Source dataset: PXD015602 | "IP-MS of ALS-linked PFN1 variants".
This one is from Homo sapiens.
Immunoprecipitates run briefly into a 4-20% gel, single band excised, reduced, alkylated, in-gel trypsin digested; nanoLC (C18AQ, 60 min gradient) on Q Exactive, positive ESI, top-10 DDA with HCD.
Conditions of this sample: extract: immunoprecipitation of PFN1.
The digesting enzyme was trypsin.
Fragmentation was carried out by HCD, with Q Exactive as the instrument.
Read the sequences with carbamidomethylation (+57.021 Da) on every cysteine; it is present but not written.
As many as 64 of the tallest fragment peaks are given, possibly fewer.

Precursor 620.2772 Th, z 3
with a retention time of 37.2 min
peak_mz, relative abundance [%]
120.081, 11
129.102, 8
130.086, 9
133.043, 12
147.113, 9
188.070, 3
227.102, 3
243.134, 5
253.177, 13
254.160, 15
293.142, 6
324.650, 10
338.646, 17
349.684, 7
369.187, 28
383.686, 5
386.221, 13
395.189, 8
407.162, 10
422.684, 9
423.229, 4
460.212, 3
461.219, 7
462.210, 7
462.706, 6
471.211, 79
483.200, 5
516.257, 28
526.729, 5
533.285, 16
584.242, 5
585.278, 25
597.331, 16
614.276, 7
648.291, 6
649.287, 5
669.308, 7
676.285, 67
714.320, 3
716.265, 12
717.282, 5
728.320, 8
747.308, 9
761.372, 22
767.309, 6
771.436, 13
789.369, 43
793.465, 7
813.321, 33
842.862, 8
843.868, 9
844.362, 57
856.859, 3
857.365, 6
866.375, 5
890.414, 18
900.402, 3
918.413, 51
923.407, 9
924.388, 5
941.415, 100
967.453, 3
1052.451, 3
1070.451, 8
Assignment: VQHHM[+15.9949]APTKDEFDCK (45%)
Neutral mass: 1857.810 Da
Peak identities: 147.113 is y(1) +K; 813.321 is y(6); 407.162 is y(6) 2+; 941.415 is y(7) +K; 471.211 is y(7) 2+; 649.287 is b(5); 918.413 is b(8) +APT; 856.859 is b(14) 2+; 129.102 is y(1)-H2O; 130.086 is y(1)-NH3; 923.407 is y(7)-H2O; 924.388 is y(7)-NH3; 462.210 is y(7)-H2O 2+; 900.402 is b(8)-H2O; 614.276 is precursor-H2O 3+; 120.081 is imm F; 133.043 is imm C(cam); 857.365 is b(14) 2+ M+1